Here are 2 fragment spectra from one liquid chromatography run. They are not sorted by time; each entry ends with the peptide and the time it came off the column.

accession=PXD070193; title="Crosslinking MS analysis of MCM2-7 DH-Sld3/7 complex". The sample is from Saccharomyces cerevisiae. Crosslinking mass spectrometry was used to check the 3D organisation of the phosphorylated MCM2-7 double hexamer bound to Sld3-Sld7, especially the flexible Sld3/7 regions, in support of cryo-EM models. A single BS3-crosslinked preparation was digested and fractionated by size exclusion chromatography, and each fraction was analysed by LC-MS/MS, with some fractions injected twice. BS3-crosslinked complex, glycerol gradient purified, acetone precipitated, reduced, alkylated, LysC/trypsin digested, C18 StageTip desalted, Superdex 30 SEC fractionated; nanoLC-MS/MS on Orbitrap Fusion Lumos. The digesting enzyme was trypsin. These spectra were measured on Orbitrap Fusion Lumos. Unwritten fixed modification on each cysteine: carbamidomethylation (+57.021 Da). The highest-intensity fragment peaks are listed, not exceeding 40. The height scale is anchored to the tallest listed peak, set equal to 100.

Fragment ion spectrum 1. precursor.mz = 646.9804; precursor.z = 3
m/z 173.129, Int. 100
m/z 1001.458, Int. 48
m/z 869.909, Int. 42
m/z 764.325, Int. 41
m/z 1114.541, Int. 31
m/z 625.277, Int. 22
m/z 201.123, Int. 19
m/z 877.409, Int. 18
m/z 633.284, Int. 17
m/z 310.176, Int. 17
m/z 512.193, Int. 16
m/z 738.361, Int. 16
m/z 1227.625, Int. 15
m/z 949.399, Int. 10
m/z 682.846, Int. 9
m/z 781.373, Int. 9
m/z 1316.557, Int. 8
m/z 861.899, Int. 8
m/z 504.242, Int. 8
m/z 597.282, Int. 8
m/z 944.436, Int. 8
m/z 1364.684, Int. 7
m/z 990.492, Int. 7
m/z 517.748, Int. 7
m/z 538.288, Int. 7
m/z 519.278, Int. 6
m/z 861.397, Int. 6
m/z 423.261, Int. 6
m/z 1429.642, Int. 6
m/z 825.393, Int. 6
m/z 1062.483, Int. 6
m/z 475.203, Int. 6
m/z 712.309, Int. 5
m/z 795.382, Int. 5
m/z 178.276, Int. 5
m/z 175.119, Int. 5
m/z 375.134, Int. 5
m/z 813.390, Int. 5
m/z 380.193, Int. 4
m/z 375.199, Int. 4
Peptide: TVNMEHLIGYNEDIYK
Certainty: near certain, 99%
Marked peaks: 310.176 = y2 | 423.261 = y3 | 538.288 = y4 | 781.373 = y6 | 944.436 = y7 | 1001.458 = y8 | 1114.541 = y9 | 1227.625 = y10 | 1364.684 = y11 | 682.846 = y11(2+) | 869.909 = y14(2+) | 201.123 = b2 | 712.309 = b6 | 825.393 = b7 | 738.361 = y12-H2O(2+) | 861.397 = y14-NH3(2+) | 173.129 = a2 | 375.134 = internal-NME | 380.193 = internal-EHL | 512.193 = internal-NMEH | 861.899 = y14-NH3(2+) 13C
Eluted at 57.5 min

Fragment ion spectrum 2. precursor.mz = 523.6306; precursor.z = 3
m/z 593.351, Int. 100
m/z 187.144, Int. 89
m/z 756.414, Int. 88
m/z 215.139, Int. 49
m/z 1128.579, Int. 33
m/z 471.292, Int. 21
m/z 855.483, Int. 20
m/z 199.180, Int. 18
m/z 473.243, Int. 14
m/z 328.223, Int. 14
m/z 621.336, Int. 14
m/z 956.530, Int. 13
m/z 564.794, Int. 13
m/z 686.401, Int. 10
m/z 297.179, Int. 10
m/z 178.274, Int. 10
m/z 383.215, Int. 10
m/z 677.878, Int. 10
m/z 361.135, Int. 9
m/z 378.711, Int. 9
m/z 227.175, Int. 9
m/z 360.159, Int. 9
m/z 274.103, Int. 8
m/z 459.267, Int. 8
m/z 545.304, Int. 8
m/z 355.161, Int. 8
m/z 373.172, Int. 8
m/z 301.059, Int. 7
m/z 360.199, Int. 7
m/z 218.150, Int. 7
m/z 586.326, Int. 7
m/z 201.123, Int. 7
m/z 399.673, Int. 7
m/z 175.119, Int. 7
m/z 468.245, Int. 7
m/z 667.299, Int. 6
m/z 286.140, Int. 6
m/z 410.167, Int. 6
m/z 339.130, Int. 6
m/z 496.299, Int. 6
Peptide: TLILGN[Deamidated]TVYPLHAR
Certainty: very likely, 95%
Marked peaks: 175.119 = y1 | 383.215 = y3 | 496.299 = y4 | 593.351 = y5 | 297.179 = y5(2+) | 756.414 = y6 | 378.711 = y6(2+) | 855.483 = y7 | 956.530 = y8 | 1128.579 = y10 | 564.794 = y10(2+) | 621.336 = y11(2+) | 677.878 = y12(2+) | 215.139 = b2 | 328.223 = b3 | 187.144 = a2 | 199.180 = internal-LI-CO | 201.123 = internal-TV | 227.175 = internal-LI | 274.103 = internal-GN[Deamidated]T | 286.140 = internal-LGN[Deamidated] | 373.172 = internal-GN[Deamidated]TV
Eluted at 56.7 min